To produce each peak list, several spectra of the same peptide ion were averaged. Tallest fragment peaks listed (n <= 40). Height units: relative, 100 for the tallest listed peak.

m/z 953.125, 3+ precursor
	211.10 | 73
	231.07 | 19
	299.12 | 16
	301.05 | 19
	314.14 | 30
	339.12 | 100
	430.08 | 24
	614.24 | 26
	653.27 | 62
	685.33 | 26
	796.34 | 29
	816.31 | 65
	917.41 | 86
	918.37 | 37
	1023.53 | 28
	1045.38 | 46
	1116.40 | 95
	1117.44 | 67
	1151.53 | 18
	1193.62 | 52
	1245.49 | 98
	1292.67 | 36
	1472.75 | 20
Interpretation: DFLQSPLQPLMDNLEAQTYETFEK
Confidence: good
Modified residues: none
Backbone bonds with an ion: 7 of 23
Matched peaks: y10-H2O(2+) 614.24 | y5 653.27 | y6 816.31 | y7 917.41 | y7 isotope 918.37 | y8 1045.38 | y9 1116.40 | y9 isotope 1117.44 | y10 1245.49 | y12 1472.75

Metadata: The biological source of the sample is Zea mays. The technique used to fragment the peptides was HCD. Fragments were measured at unit resolution, so match them within 0.5 m/z.